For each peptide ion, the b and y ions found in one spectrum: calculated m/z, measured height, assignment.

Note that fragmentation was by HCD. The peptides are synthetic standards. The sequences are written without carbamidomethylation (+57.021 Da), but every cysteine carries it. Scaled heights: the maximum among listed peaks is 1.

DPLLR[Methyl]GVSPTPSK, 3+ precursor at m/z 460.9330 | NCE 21
213.087=0.14 b2;265.153=0.15 y5++;305.190=0.07 b5++;308.669=0.14 y6++;326.171=0.12 b3;331.198=0.07 y3;333.700=0.02 b6++;383.235=0.16 b7++;426.751=0.23 b8++;432.245=0.03 y4
439.255=0.02 b4;471.772=0.17 y9++;525.801=0.02 b10++;528.314=0.67 y10++;529.298=0.29 y5;584.856=1.00 y11++;616.330=0.29 y6;633.382=0.06 y12++;666.393=0.03 b6;765.462=0.07 b7
772.420=0.05 y8;852.494=0.05 b8

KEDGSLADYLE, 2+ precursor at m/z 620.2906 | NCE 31
148.060=0.71 y1;258.145=0.02 b2;261.145=0.50 y2;351.177=0.03 b7++;373.172=0.07 b3;408.690=0.11 b8++;424.208=0.02 y3;490.222=0.03 b9++;517.225=0.06 b5;630.309=0.13 b6
701.346=0.20 b7;816.373=0.99 b8;979.437=1.00 b9;1092.521=0.24 b10

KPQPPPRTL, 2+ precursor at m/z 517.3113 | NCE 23
226.155=0.23 b2;340.708=0.14 y6++;354.214=0.33 b3;401.240=0.08 b7++;404.737=0.05 y7++;453.264=0.72 y8++;583.356=0.08 y5;680.409=1.00 y6;808.468=0.25 y7;905.520=0.18 y8

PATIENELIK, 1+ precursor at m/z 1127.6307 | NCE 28
147.113=0.04 y1;169.097=0.03 b2;260.197=0.03 y2;270.145=0.27 b3;373.281=0.04 y3;383.229=0.20 b4;502.324=0.12 y4;512.271=0.39 b5;616.366=0.49 y5;626.314=0.21 b6
745.409=0.29 y6;755.357=0.93 b7;858.493=0.11 y7;868.441=1.00 b8;959.541=0.15 y8;981.525=0.55 b9;1030.578=0.04 y9

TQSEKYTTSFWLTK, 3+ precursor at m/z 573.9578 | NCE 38
147.113=0.53 y1;230.114=0.71 b2;248.160=1.00 y2;317.146=0.07 b3;361.245=0.61 y3;369.177=0.01 b6++;446.188=0.04 b4;547.324=0.57 y4;637.843=0.06 y10++;694.392=0.31 y5
737.346=0.09 b6;745.880=0.03 y12++;781.424=0.40 y6;838.394=0.05 b7;882.472=0.30 y7;983.520=0.34 y8;1146.583=0.25 y9;1274.678=0.03 y10

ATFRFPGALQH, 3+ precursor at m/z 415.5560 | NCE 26
156.077=0.37 y1;173.092=0.13 b2;238.634=0.01 b4++;284.135=0.05 y2;311.669=0.09 y6++;312.169=0.03 b5++;389.206=0.02 b7++;397.219=0.06 y3;463.254=0.11 y8++;468.257=0.05 y4
476.262=0.06 b4;525.278=0.13 y5;536.788=1.00 y9++;587.312=0.40 y10++;622.331=0.08 y6;623.330=0.13 b5;769.399=0.02 y7;777.404=0.04 b7;848.441=0.01 b8

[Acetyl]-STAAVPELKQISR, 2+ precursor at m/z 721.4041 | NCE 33
175.119=0.04 y1;231.098=0.03 b2;262.151=0.02 y2;302.135=0.56 b3;372.740=0.01 y6++;373.172=0.63 b4;375.235=0.02 y3;472.240=0.03 b5;485.788=0.31 y8++;503.294=0.04 y4
535.322=0.05 y9++;570.840=0.01 y10++;606.359=0.02 y11++;631.389=0.04 y5;744.473=0.07 y6;873.515=0.04 y7;970.568=1.00 y8;1069.636=0.10 y9;1140.674=0.08 y10;1211.711=0.02 y11

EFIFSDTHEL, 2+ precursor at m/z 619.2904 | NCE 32
132.102=0.36 y1;277.118=1.00 b2;390.202=0.10 b3;398.203=0.53 y3;424.693=0.05 y7++;481.235=0.06 y8++;499.251=0.32 y4;537.271=0.14 b4;614.278=0.20 y5;701.310=0.85 y6
848.378=0.86 y7;961.463=0.34 y8

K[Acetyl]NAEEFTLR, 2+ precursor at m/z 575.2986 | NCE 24
175.119=0.10 y1;285.156=0.56 b2;288.203=0.07 y2;356.193=0.23 b3;389.251=0.16 y3;485.235=0.11 b4;536.319=0.24 y4;614.278=0.06 b5;665.362=0.35 y5;761.346=0.02 b6
794.404=0.46 y6;862.394=0.02 b7;865.441=1.00 y7;975.478=0.02 b8;979.484=0.35 y8